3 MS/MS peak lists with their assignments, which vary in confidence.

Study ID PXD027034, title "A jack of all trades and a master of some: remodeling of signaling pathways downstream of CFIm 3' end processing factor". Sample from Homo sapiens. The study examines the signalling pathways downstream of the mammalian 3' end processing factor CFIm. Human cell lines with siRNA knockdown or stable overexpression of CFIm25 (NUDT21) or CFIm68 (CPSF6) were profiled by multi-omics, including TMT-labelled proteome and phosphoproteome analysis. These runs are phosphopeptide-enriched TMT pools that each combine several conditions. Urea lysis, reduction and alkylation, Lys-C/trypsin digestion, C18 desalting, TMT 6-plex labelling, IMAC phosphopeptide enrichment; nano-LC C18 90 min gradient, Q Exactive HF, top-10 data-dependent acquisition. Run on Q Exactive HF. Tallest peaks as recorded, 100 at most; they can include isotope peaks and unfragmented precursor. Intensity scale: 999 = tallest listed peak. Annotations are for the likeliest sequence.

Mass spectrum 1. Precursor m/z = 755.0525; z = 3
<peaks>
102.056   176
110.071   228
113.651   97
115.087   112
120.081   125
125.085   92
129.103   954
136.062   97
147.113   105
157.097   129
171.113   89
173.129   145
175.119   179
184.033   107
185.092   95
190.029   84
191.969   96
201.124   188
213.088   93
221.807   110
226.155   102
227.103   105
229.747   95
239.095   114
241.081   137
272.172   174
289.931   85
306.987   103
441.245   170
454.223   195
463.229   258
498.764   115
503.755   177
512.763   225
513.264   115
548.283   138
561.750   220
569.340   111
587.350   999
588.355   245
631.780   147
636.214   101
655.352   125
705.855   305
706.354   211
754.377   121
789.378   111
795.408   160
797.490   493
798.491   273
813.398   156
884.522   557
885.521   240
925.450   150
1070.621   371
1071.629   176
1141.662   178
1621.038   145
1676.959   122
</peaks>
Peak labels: none
Sequence: unidentified

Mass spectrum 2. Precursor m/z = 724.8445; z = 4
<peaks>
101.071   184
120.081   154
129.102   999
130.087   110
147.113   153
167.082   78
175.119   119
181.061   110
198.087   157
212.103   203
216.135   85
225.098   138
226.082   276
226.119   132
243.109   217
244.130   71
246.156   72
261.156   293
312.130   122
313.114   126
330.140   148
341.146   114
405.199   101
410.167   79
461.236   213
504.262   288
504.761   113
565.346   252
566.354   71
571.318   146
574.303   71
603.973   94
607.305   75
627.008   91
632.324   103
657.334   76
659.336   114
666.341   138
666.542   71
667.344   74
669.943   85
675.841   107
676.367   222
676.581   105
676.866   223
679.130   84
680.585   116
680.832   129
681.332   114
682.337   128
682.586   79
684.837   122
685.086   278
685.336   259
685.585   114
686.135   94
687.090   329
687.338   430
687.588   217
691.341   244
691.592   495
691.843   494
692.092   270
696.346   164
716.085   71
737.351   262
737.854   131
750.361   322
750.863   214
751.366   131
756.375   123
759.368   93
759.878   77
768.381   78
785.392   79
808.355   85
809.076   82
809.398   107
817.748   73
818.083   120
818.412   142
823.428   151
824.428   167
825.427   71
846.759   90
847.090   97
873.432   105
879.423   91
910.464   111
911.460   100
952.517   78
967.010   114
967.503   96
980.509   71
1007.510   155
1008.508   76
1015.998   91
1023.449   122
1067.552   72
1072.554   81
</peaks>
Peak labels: none
Sequence: none found

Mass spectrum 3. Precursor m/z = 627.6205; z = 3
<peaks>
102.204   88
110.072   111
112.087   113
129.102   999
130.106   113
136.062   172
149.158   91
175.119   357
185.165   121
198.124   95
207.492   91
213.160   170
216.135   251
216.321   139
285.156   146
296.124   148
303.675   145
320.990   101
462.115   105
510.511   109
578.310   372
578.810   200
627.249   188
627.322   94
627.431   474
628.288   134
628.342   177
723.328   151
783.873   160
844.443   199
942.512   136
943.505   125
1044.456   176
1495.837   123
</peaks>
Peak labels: none
Sequence: unknown